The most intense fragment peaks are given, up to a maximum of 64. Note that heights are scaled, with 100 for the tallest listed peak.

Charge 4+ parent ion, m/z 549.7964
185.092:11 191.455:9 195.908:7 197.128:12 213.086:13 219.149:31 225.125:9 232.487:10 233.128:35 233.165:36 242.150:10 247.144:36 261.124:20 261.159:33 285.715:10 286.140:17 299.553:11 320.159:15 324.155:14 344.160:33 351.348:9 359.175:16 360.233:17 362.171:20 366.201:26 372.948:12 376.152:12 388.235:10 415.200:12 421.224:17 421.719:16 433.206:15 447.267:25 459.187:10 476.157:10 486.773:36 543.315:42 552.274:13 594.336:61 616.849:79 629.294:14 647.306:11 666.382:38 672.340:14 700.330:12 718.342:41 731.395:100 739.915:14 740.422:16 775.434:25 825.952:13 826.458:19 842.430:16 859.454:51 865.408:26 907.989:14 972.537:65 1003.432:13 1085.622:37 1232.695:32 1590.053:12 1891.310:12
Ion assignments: {"360.233": "y3 +GKR", "447.267": "y4 +S", "594.336": "y5 +F", "731.395": "y6 +H", "366.201": "y6^2", "859.454": "y7 +Q", "972.537": "y8 +L", "486.773": "y8^2", "1085.622": "y9 +I", "543.315": "y9^2", "1232.695": "y10 +F", "616.849": "y10^2", "666.382": "y11^2 +V", "739.915": "y12^2 +F", "775.434": "y13^2 +A", "825.952": "y14^2 +T", "286.140": "b3 +VAD", "647.306": "b6 +PYT", "718.342": "b7 +A", "865.408": "b8 +F", "842.430": "y7-17", "421.224": "y7-18^2", "421.719": "y7-17^2", "629.294": "b6-18", "700.330": "b7-18", "185.092": "internal DP-28", "213.086": "internal DP", "219.149": "internal FV-28", "233.128": "internal PY-28", "233.165": "internal FI-28", "242.150": "internal LQ", "247.144": "internal FV", "261.124": "internal PY", "261.159": "internal FI", "320.159": "internal TAF", "344.160": "internal PYT-18", "362.171": "internal PYT", "376.152": "internal DPY", "433.206": "internal PYTA", "740.422": "y12^2 isotope", "826.458": "y14^2 isotope"}
Matches:
* VADPYTAFVFILQHFSGKR: secure, 99%
PTMs: none | Monoisotopic mass: 2195.1528 Da | Precursor mass error: +1.7 ppm | Protein's organism: Chlorobaculum tepidum | Precursor neutral mass: 2195.156 Da | Order not fixed by the main ion series: V1-D3, P4-Y5, G17-R19

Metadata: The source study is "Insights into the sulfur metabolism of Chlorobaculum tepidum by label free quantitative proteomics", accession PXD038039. The sample comes from Chlorobaculum tepidum TLS. Experimental condition: material: whole cell lysate; time: 40 hours post incubation. Digestion: trypsin. Fragmentation was carried out by HCD.